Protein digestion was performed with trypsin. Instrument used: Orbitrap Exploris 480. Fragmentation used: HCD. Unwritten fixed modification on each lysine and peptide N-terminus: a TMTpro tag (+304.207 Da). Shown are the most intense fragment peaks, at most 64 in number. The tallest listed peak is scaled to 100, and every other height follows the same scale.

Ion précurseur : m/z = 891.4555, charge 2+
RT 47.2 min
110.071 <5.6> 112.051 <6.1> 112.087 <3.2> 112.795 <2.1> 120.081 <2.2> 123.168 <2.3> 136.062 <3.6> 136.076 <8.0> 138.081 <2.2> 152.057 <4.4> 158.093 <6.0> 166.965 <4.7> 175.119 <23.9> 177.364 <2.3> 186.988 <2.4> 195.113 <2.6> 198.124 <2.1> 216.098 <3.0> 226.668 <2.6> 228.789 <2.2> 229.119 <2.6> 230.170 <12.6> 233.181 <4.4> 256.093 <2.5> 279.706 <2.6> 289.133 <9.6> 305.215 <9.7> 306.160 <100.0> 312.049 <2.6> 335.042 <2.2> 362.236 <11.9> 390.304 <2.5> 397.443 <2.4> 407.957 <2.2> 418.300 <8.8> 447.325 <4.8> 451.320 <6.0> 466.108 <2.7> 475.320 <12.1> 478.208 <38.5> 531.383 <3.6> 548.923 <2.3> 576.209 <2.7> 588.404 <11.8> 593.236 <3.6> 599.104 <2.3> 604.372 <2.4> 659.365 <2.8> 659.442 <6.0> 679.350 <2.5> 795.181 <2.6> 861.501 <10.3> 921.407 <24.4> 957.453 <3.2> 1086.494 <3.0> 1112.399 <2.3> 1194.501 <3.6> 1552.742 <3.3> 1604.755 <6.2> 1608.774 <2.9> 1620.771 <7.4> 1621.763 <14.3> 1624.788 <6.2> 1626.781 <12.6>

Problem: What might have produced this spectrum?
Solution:
1) GLLASDLNTDGDMR	99%

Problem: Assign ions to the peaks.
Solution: 112.087 R-NH3 immonium, 158.093 y1-NH3+, 175.119 y1+, 216.098 int NT, 229.119 int DL, 289.133 y2-NH3+, 305.215 intact tag, 306.160 y2+, 362.236 b1+, 447.325 a2+, 475.320 b2+, 478.208 y4+, 576.209 y5-NH3+, 588.404 b3+, 593.236 y5+, 659.442 b4+, 861.501 b6+, 921.407 y8+, 1194.501 y11+

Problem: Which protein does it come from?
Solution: Transcriptional repressor p66-alpha (GATAD2A, Q86YP4), residues 34 to 47.

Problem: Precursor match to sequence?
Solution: Compared with the calculated m/z (891.4548), the error amounts to +0.8 ppm.

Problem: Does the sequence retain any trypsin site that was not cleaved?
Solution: Count: 0.